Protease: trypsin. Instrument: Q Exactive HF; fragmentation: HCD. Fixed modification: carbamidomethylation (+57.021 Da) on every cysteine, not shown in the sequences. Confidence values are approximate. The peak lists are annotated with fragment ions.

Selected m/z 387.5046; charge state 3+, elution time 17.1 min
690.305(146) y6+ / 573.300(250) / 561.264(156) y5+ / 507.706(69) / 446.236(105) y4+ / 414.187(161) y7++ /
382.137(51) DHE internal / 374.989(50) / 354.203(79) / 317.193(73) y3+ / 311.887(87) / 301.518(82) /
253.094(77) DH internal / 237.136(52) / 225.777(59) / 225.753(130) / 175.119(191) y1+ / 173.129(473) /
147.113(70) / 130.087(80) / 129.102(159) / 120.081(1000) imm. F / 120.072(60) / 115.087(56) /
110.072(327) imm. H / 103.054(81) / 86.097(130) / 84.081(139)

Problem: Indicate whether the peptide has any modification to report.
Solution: No, there is none to report.

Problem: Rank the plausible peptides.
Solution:
- FADHEDEAAR (confidence 0.99)